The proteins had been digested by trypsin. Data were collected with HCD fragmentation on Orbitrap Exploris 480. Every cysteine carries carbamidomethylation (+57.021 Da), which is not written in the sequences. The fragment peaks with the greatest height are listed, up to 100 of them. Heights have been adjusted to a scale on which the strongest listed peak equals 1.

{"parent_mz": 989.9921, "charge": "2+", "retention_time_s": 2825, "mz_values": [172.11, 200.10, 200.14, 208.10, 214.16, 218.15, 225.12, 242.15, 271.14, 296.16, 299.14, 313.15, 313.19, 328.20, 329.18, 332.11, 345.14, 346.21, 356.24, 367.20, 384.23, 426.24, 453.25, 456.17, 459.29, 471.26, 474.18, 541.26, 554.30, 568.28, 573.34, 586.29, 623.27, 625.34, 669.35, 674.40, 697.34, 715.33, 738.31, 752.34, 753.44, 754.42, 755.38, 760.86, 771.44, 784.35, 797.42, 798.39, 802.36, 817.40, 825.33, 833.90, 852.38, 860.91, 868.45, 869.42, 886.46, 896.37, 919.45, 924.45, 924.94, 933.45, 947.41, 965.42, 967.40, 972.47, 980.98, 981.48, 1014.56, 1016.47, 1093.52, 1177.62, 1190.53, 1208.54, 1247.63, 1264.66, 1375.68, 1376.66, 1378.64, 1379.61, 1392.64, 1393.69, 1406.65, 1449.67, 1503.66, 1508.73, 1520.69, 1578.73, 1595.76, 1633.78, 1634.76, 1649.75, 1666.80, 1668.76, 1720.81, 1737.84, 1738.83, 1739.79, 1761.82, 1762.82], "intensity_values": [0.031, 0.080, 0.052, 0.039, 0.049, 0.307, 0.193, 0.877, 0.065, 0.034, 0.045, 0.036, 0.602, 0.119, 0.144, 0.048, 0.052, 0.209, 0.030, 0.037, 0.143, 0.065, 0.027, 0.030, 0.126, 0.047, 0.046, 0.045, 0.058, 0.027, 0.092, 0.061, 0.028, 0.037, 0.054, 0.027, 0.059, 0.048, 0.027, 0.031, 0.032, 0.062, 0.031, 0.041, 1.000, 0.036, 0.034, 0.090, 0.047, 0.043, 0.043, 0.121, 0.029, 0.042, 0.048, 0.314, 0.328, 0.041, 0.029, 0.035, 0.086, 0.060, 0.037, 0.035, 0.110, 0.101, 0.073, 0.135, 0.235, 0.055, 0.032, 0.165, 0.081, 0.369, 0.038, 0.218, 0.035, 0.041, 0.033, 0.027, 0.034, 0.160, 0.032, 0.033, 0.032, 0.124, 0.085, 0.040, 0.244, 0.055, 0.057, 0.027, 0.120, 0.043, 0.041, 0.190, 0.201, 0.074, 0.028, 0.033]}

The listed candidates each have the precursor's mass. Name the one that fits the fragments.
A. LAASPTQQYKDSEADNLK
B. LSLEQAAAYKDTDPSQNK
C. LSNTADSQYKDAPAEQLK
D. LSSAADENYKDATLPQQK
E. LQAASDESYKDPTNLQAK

E fits best. Matching the b and y ions to the spectrum gives 3 for A, 1 for B, 1 for C, 1 for D and 33 for E.

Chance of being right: 0.99
Fragment matches:
m/z 771.44: y7
m/z 242.15: b2
m/z 313.19: b3
m/z 1208.54: b11
m/z 886.46: y8
m/z 869.42: y16 2+
m/z 218.15: y2
m/z 1595.76: y14
m/z 1014.56: y9
m/z 1264.66: y11
m/z 346.21: y3
m/z 225.12: b2-NH3
m/z 1737.84: y16
m/z 1177.62: y10
m/z 1393.69: y12
m/z 329.18: y3-NH3
m/z 384.23: b4
m/z 981.48: precursor-NH3 2+
m/z 459.29: y4
m/z 1508.73: y13
m/z 833.90: y15 2+
m/z 1666.80: y15
m/z 328.20: y3-H2O
m/z 573.34: y5
m/z 798.39: y14 2+
m/z 924.94: y17-NH3 2+
m/z 1520.69: b14
m/z 1190.53: b11-H2O
m/z 200.10: int(QA)
m/z 980.98: precursor-H2O 2+
m/z 271.14: int(QAA)
m/z 426.24: int(PTNL)
m/z 754.42: y7-NH3
m/z 586.29: b6
m/z 933.45: y17 2+
m/z 554.30: int(PTNLQ)
m/z 1633.78: b15
m/z 200.14: y2-H2O
m/z 345.14: int(AASD)
m/z 214.16: a2
m/z 868.45: y8-H2O
m/z 332.11: int(SDE)
m/z 715.33: b7
m/z 802.36: b8
m/z 471.26: b5
m/z 860.91: y16-NH3 2+
m/z 760.86: b14 2+
m/z 1720.81: y16-NH3
m/z 1376.66: y12-NH3
m/z 1578.73: y14-NH3
m/z 1247.63: y11-NH3
m/z 947.41: b9-H2O
m/z 367.20: b4-NH3
m/z 313.15: int(PTN)
m/z 784.35: b8-H2O
m/z 924.45: y17-H2O 2+
m/z 1375.68: y12-H2O
m/z 965.42: b9
m/z 296.16: b3-NH3
m/z 1378.64: a13
m/z 1762.82: b16 isotope
m/z 1093.52: b10
m/z 1406.65: b13
m/z 1503.66: b14-NH3
m/z 172.11: int(QA-CO)
m/z 752.34: b14-NH3 2+
m/z 1761.82: b16
m/z 453.25: b5-H2O
m/z 568.28: b6-H2O